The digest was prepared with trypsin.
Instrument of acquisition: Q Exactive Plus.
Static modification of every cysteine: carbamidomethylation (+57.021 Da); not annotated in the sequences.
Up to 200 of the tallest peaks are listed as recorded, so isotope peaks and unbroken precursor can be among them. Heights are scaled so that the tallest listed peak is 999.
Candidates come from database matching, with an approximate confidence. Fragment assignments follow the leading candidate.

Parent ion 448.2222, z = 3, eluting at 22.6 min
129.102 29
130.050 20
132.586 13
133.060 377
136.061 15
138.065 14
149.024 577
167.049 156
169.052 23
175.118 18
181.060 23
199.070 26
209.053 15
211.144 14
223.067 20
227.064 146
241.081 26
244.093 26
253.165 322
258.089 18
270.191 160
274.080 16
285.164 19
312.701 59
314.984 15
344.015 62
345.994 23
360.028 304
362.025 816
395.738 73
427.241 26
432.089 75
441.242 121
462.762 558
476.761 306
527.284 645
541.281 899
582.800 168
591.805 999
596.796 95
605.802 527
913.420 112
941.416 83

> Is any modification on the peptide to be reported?
No modifications to list.

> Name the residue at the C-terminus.
Asparagine, written N.

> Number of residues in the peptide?
Residue count: 11.

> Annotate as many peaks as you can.
133.06 (y1+); 270.19 (b2+); 312.70 (b5++); 441.24 (b7++); 476.76 (b8++); 541.28 (b9++); 605.80 (b10++); 244.09 (y2-H2O+); 253.17 (b2-NH3+); 175.12 (b3-H2O++); 596.80 (b10-H2O++)

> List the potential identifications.
LRPTRPCAEEN (99%)